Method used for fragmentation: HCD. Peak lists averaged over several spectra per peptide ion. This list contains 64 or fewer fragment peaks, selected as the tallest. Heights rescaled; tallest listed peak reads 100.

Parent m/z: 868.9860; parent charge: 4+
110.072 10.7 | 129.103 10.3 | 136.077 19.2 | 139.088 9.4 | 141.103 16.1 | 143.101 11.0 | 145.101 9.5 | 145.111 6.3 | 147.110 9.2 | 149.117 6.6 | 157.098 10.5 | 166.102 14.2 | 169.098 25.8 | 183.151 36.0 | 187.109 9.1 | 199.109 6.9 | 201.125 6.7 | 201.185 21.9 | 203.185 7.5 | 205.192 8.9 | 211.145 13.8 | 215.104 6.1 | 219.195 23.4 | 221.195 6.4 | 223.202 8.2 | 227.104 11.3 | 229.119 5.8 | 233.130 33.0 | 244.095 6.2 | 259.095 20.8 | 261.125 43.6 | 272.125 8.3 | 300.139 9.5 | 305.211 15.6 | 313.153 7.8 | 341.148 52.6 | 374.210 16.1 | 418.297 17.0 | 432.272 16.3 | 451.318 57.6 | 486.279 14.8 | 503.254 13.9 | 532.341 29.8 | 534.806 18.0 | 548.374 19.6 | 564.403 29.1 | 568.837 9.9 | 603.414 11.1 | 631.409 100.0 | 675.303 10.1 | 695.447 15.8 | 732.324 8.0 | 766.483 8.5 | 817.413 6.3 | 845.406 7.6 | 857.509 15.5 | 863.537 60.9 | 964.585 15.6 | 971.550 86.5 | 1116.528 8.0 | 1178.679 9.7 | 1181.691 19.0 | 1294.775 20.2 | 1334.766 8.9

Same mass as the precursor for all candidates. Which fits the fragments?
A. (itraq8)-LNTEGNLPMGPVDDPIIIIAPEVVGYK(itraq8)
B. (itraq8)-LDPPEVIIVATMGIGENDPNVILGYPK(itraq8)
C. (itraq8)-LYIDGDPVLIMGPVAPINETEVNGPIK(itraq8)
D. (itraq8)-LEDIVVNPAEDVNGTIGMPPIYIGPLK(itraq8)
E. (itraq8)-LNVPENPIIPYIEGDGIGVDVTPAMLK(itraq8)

E, which is (itraq8)-LNVPENPIIPYIEGDGIGVDVTPAMLK(itraq8). Count of matched b and y ions: 3 for A, 4 for B, 3 for C, 3 for D and 16 for E.

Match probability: 0.99
Interpreted peaks: 631.409 [b3], 971.550 [b6], 863.537 [y5], 451.318 [y1], 341.148 [int PEN], 261.125 [int PY], 183.151 [int PI-28], 233.130 [int PY-28], 532.341 [b2], 564.403 [y2], 169.098 [int PA], 1294.775 [b9], 136.077 [imm Y], 1181.691 [b8], 418.297 [b1], 432.272 [y5(2+)], 141.103 [int PA-28], 374.210 [int IPY], 695.447 [y3], 305.211 [whole tag], 964.585 [y6], 857.509 [b5], 503.254 [int PYIE], 211.145 [int PI], 227.104 [int PE], 603.414 [a3], 157.098 [int GV], 129.103 [int GV-28], 675.303 [int PYIEGD], 1178.679 [y8], 300.139 [int PAM], 187.109 [int VD-28], 1334.766 [y10], 766.483 [y4], 272.125 [int GVD], 199.109 [int TP], 201.125 [int VT], 244.095 [int EN], 215.104 [int VD]